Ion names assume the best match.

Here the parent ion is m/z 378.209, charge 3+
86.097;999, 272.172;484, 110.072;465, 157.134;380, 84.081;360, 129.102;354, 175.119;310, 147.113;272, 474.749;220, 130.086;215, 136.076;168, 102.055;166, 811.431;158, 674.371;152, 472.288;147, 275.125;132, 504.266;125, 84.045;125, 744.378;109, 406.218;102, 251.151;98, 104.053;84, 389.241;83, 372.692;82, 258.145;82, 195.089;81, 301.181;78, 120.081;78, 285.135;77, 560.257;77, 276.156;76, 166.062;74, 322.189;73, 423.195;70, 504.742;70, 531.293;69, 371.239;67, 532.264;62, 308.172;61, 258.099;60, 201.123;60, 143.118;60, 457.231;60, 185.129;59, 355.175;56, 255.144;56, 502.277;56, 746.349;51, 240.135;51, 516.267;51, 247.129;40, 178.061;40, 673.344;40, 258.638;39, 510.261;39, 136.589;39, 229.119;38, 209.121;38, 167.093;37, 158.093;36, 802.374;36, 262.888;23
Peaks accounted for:
86.097,L/I immonium
110.072,H immonium
157.134,a2
84.081,K-NH3 immonium
129.102,y1-H2O
147.113,y1
474.749,y8²⁺
130.086,y1-NH3
102.055,E immonium
811.431,y7
674.371,y6
275.125,HH internal
504.266,y4
84.045,E-H2O immonium
744.378,b7
406.218,y7²⁺
251.151,LH internal
389.241,y3
372.692,b7²⁺
258.145,y2-H2O
195.089,HG internal
276.156,y2
322.189,b3
531.293,y9²⁺
308.172,HGI internal
201.123,ID-CO internal
185.129,b2
516.267,b5
247.129,HH-CO internal
258.638,b5²⁺
229.119,ID internal
167.093,HG-CO internal
Ranking:
1. ALHHGIDLEK, probability 99%
Modifications: none
Calculated monoisotopic mass: 1131.6037 Da
Intensity explained: 67%
Backbone bonds with an ion: 9 of 9
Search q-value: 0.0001
Species: Homo sapiens
Precursor neutral mass: 1131.605 Da
Order not shown by the fragments: none

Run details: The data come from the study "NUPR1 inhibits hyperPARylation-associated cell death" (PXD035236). Taxonomy: Homo sapiens. Sample conditions: strain: MiaPaCa-2; material: cell lysate immunoprecipitate; genotype: GFP-NUPR1 overexpression; treatment: glucose starvation; time: 24 h; extract: anti-GFP immunoprecipitation (GFP-Trap). The protease used was trypsin. MS/MS on Q Exactive Plus, fragmentation by HCD.